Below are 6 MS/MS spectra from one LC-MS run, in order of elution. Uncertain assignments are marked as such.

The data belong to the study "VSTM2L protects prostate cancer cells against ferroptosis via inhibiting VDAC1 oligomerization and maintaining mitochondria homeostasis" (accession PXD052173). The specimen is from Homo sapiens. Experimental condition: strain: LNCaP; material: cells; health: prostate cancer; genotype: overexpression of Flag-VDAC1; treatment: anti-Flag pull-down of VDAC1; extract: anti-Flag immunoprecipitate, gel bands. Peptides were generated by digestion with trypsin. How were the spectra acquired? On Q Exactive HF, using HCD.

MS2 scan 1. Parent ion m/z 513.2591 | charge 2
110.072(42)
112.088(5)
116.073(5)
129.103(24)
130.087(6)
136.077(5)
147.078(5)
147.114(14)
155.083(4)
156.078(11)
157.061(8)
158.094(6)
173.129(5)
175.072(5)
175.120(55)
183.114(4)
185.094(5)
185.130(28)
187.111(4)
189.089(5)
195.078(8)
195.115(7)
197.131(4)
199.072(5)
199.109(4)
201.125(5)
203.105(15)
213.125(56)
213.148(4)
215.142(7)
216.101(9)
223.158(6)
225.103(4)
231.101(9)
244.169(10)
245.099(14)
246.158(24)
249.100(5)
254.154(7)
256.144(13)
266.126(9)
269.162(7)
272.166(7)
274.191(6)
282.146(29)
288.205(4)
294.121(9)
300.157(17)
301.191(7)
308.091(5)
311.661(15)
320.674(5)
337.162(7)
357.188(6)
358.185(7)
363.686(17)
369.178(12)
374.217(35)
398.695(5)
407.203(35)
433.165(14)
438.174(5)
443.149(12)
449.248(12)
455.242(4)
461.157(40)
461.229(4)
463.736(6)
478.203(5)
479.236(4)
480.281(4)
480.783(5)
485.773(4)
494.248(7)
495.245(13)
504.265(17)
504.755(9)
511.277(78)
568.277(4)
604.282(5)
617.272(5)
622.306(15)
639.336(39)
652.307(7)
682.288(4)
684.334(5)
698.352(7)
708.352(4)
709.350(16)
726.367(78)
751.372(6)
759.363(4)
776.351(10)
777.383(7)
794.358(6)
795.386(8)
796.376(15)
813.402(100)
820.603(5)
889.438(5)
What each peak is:
175.120  y1
246.158  y2
374.217  y3
511.277  y4
256.144  y4++
639.336  y5
726.367  y6
363.686  y6++
813.402  y7
407.203  y7++
213.125  b2
300.157  b3
652.307  b6
158.094  y1-NH3
357.188  y3-NH3
494.248  y4-NH3
622.306  y5-NH3
311.661  y5-NH3++
708.352  y6-H2O
795.386  y7-H2O
796.376  y7-NH3
398.695  y7-NH3++
195.115  b2-H2O
282.146  b3-H2O
369.178  b4-H2O
185.130  a2
272.166  a3
147.078  internal SS-CO
157.061  internal SS-H2O
173.129  internal LS-CO
175.072  internal SS
183.114  internal LS-H2O
201.125  internal LS
216.101  internal SQ
266.126  internal QH
337.162  internal HQA
110.072  imm. H
112.088  imm. R-NH3
Best match: [Formyl]-ALSSQHQAR
How sure: fairly confident, 90%
Close rivals: n/a
Modifications: formylation on the N-terminus | Monoisotopic mass: 1024.5050 Da | Protein's organism: Homo sapiens

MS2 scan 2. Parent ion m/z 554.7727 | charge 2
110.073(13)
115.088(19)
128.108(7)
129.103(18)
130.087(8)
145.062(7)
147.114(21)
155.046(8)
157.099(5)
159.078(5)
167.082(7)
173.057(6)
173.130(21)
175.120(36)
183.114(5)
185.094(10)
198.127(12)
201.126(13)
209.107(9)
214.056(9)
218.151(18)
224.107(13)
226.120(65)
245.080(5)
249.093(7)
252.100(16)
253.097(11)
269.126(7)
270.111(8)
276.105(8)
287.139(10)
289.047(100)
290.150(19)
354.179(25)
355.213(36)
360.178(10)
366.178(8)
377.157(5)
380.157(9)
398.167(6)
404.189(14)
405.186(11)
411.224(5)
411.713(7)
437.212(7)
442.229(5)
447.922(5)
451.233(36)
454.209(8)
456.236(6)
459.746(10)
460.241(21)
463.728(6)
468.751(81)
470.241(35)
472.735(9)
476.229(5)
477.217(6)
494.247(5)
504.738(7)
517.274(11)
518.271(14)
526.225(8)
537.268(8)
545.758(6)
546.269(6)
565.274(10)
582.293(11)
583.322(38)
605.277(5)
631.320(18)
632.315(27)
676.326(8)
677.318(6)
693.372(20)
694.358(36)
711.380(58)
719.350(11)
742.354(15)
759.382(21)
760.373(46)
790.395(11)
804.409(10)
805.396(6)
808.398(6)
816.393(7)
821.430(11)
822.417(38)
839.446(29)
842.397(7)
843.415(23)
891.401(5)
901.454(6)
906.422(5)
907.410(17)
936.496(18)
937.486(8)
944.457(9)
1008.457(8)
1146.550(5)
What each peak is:
147.114  y1
218.151  y2
355.213  y3
470.241  y4
583.322  y5
711.380  y6
839.446  y7
936.496  y8
468.751  y8++
173.057  b2
270.111  b3
398.167  b4
526.225  b5
891.401  b8
129.103  y1-H2O
130.087  y1-NH3
201.126  y2-NH3
693.372  y6-H2O
694.358  y6-NH3
821.430  y7-H2O
822.417  y7-NH3
411.224  y7-H2O++
411.713  y7-NH3++
459.746  y8-H2O++
460.241  y8-NH3++
155.046  b2-H2O
252.100  b3-H2O
380.157  b4-H2O
145.062  a2
546.269  prec-NH3++
354.179  internal PQQ
366.178  internal IDH
582.293  internal PQQID
719.350  internal PQQIDH
110.073  imm. H
Best match: [Formyl]-GSPQQIDHAK
How sure: leaning, 75%
Close rivals: GS[Formyl]PQQIDHAK - doubtful, 15%
The peaks do not settle the modification site.
Protein's organism: Homo sapiens

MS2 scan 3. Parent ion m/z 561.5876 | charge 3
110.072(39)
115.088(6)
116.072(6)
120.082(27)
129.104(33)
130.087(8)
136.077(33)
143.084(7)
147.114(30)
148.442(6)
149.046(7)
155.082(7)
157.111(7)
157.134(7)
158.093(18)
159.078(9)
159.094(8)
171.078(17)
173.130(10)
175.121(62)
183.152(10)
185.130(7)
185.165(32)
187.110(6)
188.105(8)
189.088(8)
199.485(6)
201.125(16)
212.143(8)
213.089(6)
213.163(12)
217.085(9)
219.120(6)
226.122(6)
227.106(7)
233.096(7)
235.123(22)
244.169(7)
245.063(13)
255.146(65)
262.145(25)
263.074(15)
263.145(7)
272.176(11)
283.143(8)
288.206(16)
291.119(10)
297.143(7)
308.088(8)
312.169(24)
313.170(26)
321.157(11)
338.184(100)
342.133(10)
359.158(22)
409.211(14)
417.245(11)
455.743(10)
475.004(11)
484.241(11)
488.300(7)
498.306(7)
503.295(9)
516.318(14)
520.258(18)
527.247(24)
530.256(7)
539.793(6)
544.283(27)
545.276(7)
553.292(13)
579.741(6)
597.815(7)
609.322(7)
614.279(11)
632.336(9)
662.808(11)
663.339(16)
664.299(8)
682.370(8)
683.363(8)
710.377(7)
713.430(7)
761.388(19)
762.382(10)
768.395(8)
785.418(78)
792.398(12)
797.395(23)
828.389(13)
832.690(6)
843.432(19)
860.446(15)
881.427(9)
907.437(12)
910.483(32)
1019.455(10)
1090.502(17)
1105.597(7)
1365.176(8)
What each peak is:
147.114  y1
262.145  y2
409.211  y3
609.322  y5
1019.455  y8
1090.502  y9
614.279  y10++
662.808  y11++
359.158  b3
297.143  b5++
664.299  b6
129.104  y1-H2O
130.087  y1-NH3
226.122  b2-H2O
227.106  b2-NH3
342.133  b3-NH3
171.078  b3-H2O++
579.741  b10-NH3++
110.072  imm. H
120.082  imm. F
136.077  imm. Y
Best match: KDDPHAC[Carbamidomethyl]YSTVFDK
How sure: confident, 99%
Close rivals: n/a
Modifications: carbamidomethylation on C7 | Monoisotopic mass: 1681.7406 Da | Protein's organism: Bos taurus

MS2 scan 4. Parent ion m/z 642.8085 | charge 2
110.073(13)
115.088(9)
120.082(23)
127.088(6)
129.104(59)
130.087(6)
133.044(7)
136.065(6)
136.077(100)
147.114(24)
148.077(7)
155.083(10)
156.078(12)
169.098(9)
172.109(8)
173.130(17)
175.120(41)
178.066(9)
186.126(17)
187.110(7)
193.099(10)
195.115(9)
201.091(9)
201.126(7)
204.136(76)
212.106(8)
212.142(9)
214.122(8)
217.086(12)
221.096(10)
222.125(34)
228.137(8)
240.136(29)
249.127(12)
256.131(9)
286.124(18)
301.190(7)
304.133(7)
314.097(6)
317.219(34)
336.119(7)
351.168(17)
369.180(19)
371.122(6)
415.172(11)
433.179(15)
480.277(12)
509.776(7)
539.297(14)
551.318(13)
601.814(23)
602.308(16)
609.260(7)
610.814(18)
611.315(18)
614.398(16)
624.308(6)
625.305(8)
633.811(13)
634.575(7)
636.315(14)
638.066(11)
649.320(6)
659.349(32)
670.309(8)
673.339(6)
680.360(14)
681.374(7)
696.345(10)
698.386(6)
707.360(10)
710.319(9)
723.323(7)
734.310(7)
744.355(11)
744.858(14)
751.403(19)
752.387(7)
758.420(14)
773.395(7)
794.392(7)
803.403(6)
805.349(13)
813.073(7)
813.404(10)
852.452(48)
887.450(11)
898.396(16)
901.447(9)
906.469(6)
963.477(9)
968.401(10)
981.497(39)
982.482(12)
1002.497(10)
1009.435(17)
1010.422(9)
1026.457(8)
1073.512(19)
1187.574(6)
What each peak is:
147.114  y1
204.136  y2
317.219  y3
480.277  y4
551.318  y5
680.360  y6
751.403  y7
852.452  y8
981.497  y9
304.133  b2
433.179  b3
734.310  b6
805.349  b7
968.401  b8
129.104  y1-H2O
130.087  y1-NH3
186.126  y2-H2O
187.110  y2-NH3
963.477  y9-H2O
240.136  b2-CH4SO
286.124  b2-H2O
369.180  b3-CH4SO
415.172  b3-H2O
670.309  b6-CH4SO
610.814  prec-CH4SO++
633.811  prec-H2O++
136.077  imm. Y
611.315  prec-CH4SO++ isotope
Best match: [Formyl]-M[Oxidation]KETAEAYLGK
How sure: leaning, 80%
Close rivals: M[Oxidation]K[Formyl]ETAEAYLGK - doubtful, 10%
The peaks do not settle the modification site.
Protein's organism: Homo sapiens

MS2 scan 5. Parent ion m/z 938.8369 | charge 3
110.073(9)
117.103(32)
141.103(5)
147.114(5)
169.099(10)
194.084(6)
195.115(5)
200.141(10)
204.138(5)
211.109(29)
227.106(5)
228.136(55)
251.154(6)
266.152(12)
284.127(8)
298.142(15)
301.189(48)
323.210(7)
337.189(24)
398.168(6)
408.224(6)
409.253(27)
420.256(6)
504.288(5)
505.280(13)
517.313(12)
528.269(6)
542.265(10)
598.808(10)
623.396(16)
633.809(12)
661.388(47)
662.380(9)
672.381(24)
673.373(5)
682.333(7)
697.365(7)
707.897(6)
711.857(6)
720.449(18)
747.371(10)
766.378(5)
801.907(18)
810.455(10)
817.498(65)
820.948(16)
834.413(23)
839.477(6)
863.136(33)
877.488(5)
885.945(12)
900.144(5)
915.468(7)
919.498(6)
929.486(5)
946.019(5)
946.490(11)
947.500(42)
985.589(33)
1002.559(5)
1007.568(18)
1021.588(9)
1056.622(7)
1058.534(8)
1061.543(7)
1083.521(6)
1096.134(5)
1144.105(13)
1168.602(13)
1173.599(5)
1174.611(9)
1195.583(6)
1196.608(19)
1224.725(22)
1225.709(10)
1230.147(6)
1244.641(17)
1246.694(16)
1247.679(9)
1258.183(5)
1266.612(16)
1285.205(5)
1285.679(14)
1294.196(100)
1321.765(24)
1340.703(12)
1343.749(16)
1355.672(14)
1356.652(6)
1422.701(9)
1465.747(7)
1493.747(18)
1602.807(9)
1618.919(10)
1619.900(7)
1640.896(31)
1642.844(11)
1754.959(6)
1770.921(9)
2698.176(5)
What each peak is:
147.114  y1
204.138  y2
301.189  y3
623.396  y6
720.449  y7
817.498  y8
409.253  y8++
985.589  y10
1056.622  y11
1224.725  y13
1321.765  y14
661.388  y14++
1640.896  y17
820.948  y17++
877.488  y18++
946.019  y19++
1002.559  y20++
1294.196  y26++
863.136  y26+++
228.136  b2
1061.543  b10
1422.701  b13
711.857  b13++
1493.747  b14
747.371  b14++
915.468  b18++
1144.105  y23-NH3++
1285.205  y26-H2O++
1285.679  y26-NH3++
211.109  b2-NH3
200.141  a2
1465.747  a14
141.103  internal AP-CO
169.099  internal AP
195.115  internal PP
251.154  internal LH
266.152  internal APP
284.127  internal PGE
323.210  internal PPK
337.189  internal APPA
398.168  internal PGEN
408.224  internal PAAPA
505.280  internal PPAAPA
517.313  internal PPPPK
110.073  imm. H
Best match: VQPGENSVLHLPEAPPAAPAPPPPKPGK plus a sodium ion in place of a proton (+21.982 Da), site not determined
How sure: fairly confident, 90%
Close rivals: n/a
Protein's organism: Homo sapiens

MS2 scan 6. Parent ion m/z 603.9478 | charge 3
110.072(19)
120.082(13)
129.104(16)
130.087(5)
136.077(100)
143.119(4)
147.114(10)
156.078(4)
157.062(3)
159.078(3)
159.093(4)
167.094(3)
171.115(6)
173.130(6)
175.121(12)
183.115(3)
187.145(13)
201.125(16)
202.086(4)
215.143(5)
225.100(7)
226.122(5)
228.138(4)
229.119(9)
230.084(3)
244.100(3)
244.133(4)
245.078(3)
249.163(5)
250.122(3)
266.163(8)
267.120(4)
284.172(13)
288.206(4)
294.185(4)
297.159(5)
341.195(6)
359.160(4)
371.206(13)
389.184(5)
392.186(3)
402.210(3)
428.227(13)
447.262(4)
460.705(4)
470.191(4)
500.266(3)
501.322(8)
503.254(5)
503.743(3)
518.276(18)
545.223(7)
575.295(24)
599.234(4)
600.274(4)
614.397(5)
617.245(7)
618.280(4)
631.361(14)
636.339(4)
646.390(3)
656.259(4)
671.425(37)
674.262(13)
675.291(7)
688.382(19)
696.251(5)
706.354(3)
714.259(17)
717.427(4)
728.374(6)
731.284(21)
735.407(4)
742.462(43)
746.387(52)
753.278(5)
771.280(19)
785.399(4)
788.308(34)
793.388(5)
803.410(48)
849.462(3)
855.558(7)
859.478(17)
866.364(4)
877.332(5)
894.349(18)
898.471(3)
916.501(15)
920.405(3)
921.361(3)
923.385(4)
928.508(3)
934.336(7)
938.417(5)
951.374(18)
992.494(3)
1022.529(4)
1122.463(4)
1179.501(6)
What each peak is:
147.114  y1
284.172  y2
371.206  y3
518.276  y4
631.361  y5
803.410  y6
402.210  y6++
916.501  y7
244.133  b2
359.160  b3
617.245  b5
731.284  b6
894.349  b7
1179.501  b9
129.104  y1-H2O
130.087  y1-NH3
266.163  y2-H2O
500.266  y4-H2O
785.399  y6-H2O
898.471  y7-H2O
226.122  b2-H2O
470.191  b4-H2O
599.234  b5-H2O
714.259  b6-NH3
877.332  b7-NH3
866.364  a7
110.072  imm. H
120.082  imm. F
136.077  imm. Y
Best match: KDDEENYLD[Carbamidomethyl]LFSHK
How sure: tentative, 40%
Close rivals: KDDE[Carbamidomethyl]ENYLDLFSHK - doubtful, 15%; KDDEENYLDLFSH[Carbamidomethyl]K - doubtful, 5%; KDDEE[Carbamidomethyl]NYLDLFSHK - doubtful, 5%
The peaks do not settle the modification site.